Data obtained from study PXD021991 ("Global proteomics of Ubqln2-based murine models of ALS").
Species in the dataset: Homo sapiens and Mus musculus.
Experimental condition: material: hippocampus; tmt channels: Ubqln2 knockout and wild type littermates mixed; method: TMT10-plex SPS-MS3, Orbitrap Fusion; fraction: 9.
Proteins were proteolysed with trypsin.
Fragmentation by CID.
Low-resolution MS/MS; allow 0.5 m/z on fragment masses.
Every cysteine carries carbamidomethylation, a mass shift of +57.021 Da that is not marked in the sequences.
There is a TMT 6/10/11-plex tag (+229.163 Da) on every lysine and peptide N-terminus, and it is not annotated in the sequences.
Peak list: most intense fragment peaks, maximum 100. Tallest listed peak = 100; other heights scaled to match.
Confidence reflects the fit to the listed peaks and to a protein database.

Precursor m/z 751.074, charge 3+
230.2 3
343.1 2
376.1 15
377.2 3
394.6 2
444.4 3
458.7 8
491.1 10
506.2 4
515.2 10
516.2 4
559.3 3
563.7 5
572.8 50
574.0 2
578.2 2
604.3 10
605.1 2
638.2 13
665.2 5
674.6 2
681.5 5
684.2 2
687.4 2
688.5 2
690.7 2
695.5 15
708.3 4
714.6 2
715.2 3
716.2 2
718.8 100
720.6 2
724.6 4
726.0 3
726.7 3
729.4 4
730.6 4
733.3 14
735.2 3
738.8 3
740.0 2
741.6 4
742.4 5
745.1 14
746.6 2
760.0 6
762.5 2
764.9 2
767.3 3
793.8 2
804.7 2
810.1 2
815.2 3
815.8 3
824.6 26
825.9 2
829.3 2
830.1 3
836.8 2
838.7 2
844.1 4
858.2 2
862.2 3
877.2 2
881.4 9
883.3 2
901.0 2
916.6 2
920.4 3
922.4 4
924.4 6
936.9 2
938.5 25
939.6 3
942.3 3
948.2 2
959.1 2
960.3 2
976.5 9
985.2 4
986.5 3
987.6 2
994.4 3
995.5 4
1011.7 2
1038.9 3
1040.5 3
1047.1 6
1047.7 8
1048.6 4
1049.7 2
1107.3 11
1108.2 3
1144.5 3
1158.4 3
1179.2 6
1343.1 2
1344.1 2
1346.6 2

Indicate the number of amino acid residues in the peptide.
13 amino acid residues.

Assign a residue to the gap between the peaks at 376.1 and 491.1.
The interval measures 115.0 and matches aspartate (D), residue mass 115.0.

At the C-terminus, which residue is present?
Lysine, K.

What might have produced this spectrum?
KEAELDMNEELDK, 0.99

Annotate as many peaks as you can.
mz,ion
376.1,y1
491.1,y2
604.3,y3
733.3,y4
976.5,y6
1107.3,y7
515.2,b5^2
1144.5,b6
572.8,b6^2
638.2,b7^2
695.5,b8^2
824.6,b10^2
881.4,b11^2
938.5,b12^2
559.3,a1
745.1,precursor-H2O^3
377.2,y1+i
605.1,y3+i
1108.2,y7+i

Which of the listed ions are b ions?
b5, b6, b7, b8, b10, b11 and b12.

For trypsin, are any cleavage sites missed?
Yes, 1; the enzyme did not cut after K1.

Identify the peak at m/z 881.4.
The ion at m/z 881.4 is b11^2, corresponding to the first 11 residues (KEAELDMNEEL), charge 2+.